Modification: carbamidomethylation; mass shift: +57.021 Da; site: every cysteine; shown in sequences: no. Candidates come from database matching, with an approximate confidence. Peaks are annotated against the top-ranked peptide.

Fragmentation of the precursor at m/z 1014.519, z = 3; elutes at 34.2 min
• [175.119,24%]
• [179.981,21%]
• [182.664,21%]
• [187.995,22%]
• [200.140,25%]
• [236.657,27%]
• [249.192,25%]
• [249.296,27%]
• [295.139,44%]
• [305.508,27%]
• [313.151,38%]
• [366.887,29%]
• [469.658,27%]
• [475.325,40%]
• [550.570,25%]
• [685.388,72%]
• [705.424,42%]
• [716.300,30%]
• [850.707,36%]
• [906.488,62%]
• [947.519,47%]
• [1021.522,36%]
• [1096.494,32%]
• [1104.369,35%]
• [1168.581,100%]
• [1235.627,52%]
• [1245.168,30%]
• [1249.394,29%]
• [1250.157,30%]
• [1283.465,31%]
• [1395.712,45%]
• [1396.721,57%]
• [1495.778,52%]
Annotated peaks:
475.33 y4
906.49 y8
1021.52 y9
1168.58 y10
1395.71 y12
685.39 b6
947.52 b8
1235.63 b11
295.14 internal PSQ-H2O
313.15 internal PSQ
1396.72 y12 isotope
Potential peptides:
* KTDQLVYVSSNPSQVNIFDSNTESLKK: 0.90
PTMs: none
Calculated mass: 3040.5353 Da
Share of listed intensity explained: 48%
Cleavages seen: 8 of 26
From protein: Hypothetical lipoprotein (Fjoh_1394, A5FK45)
Protein positions: 46-72
Species: Flavobacterium johnsoniae
Precursor neutral mass: 3040.535 Da

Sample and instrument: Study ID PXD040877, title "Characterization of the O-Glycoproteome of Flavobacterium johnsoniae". Material from Flavobacterium johnsoniae UW101 was analysed. Conditions of this sample: strain: UW101; extract: SDS-PAGE gel bands, trypsin digest. Digestion protease: trypsin. Recorded on Orbitrap Fusion Lumos.